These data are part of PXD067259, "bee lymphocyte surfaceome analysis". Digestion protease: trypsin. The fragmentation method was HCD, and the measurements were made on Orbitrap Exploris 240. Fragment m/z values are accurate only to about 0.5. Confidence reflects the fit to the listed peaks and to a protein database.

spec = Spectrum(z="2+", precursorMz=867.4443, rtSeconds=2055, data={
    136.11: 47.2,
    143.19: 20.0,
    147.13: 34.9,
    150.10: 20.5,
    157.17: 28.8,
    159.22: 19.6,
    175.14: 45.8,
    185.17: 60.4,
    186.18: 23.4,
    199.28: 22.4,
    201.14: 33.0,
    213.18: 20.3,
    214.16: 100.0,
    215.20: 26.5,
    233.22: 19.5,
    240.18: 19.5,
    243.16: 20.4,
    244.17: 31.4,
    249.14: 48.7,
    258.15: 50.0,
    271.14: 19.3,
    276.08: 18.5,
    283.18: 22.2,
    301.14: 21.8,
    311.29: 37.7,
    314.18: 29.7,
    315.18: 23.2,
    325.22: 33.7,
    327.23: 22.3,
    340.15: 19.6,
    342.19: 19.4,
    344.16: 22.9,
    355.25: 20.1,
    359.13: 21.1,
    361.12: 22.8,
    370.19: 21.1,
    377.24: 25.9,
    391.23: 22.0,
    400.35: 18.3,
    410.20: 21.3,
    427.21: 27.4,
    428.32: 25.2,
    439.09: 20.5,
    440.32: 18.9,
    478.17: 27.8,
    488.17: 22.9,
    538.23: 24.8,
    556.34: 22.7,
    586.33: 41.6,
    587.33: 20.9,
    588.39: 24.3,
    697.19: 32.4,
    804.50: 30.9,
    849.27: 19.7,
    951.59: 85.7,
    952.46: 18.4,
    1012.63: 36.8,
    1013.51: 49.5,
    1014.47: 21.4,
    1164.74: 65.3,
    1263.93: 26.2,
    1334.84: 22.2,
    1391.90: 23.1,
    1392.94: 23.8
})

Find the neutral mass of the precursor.
Take the m/z, subtract 1.00728, multiply what remains by 2, and you get 1732.874 Da.

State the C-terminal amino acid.
Arginine, i.e. R.

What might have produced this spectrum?
#1 AAAEGAVNVFSETQAIR: confident

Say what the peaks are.
b3 (214.16), y8 (951.59), y10 (1164.74), y1 (175.14), b4-H2O (325.22), y7 (804.50), y1-H2O (157.17), y5 (588.39), y13 isotope (1392.94), y13 (1391.90), y12 (1334.84), b2 (143.19), y3-NH3 (342.19), y8 isotope (952.46), b5 (400.35)

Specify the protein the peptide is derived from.
protein-tyrosine-phosphatase (LOC410417, A0A7M7GKW3), residues 1108 to 1124.

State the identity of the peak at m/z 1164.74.
Identity of m/z 1164.74: y10 - the last 10 residues (NVFSETQAIR), charge 1+.

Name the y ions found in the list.
y1, y5, y7, y8, y10, y12 and y13.